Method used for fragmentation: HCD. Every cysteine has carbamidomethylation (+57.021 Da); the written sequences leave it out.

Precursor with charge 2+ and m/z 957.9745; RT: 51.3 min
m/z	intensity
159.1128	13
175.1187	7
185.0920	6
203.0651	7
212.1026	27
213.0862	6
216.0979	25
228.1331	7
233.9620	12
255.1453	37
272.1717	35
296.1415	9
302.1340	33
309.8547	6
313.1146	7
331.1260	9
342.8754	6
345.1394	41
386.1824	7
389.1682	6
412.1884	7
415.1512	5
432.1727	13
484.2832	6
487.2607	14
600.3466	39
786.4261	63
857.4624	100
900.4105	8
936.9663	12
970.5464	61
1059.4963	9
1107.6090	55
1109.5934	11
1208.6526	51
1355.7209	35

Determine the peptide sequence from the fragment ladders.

Neutral precursor mass: 1913.934 Da, from m/z 957.9745 at charge 2+.

y ladder, read from the C-terminal end, beginning with water plus a proton (19.018):
y1 175.1187: +156.1009 = R
y2 272.1717: +97.0530 = P
y4 487.2607: +215.0890 = a gap that fits N + T, or Q + S (order open)
y5 600.3466: +113.0859 = L/I
y6 786.4261: +186.0795 = W
y7 857.4624: +71.0363 = A
y8 970.5464: +113.0840 = L/I
y9 1107.6090: +137.0626 = H
y10 1208.6526: +101.0436 = T
y11 1355.7209: +147.0683 = F
From the end of the y ladder to the whole peptide (MH+): 559.22 = a gap (residues unknown)

Reading from the N-terminal end, the b series starts at a proton (1.007):
b 345.1394: +344.1321 = a gap (residues unknown)
b 432.1727: +87.0333 = S

Between the cleavages of b 432.1727 and y 1355.7209, by the precursor mass: 128.06 = Q

These singly charged ions give only part of the sequence: <344.1321>SQFTHLAWL<215.0890>PR. Leu and Ile weigh the same, so both are written L.

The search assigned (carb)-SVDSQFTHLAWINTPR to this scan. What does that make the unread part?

344.1321 Da is (carb)-SVD, whose residues add up to 344.133.
215.0890 Da is NT, whose residues add up to 215.091.
Its calculated mass is 1913.938 Da, and the precursor gives 1913.934.

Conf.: near certain
Peak assignments:
ion	m/z
y7	857.4624
y6	786.4261
y8	970.5464
y9	1107.6090
y10	1208.6526
b3	345.1394
y5	600.3466
y2-NH3	255.1453
y2	272.1717
y11	1355.7209
int VDS	302.1340
b2-H2O	212.1026
int SQ	216.0979
y4	487.2607
b4	432.1727
int DSQ	331.1260
y1	175.1187
int FTH	386.1824
int DS	203.0651
int IN	228.1331
int DSQ-H2O	313.1146